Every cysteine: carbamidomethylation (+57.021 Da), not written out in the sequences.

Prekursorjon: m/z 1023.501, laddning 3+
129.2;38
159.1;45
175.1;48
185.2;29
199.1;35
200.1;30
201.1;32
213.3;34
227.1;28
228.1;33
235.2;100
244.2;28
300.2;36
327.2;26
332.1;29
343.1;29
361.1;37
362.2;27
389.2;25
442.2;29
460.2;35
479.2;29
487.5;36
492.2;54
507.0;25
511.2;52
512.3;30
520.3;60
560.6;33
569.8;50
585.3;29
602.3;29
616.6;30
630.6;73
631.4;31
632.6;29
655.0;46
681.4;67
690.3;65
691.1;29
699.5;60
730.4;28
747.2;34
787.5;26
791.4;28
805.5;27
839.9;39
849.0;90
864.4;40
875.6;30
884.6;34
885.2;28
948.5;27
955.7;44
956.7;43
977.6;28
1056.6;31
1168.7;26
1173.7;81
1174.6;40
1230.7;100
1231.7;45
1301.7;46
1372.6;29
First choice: HPDEPAGTPHVTSALADAAGPVIAVSDWMR
Conf.: 99%
Share of listed intensity explained: 42%; Backbone bonds with an ion: 15 of 29; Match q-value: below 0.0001; Source protein: Pyruvate dehydrogenase E1 component (aceE, A0R0B0); Protein positions: 814-843; Protein's organism: Mycolicibacterium smegmatis; Residues the ladder does not order: H1-P2, D3-E4, P5-T8, P9-H10, T12-A14, L15-A16, P21-V22, A24-D27, W28-M29
Peak labels: 175.1 is y1, 492.2 is y3, 864.4 is y7, 977.6 is y8, 1173.7 is y10, 1230.7 is y11, 1301.7 is y12, 1372.6 is y13, 235.2 is b2, 479.2 is b4, 805.5 is b8, 520.3 is b10++, 569.8 is b11++, 699.5 is b14++, 791.4 is b16++, 849.0 is b17++, 884.6 is b18++, 948.5 is b20++, 632.6 is b20+++, 332.1 is b3-H2O, 159.1 is immonium W, 1174.6 is y10 M+1

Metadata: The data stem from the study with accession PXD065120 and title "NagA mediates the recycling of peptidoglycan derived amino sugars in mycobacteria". The sample was prepared from Mycolicibacterium smegmatis. Sample details: material: whole cells; medium: Middlebrook 7H9; time: mid-exponential phase (OD600 0.8); genotype: wild type. The proteins had been digested by trypsin. Instrument of acquisition: Orbitrap Fusion. Expect fragment mass errors of up to 0.5 m/z.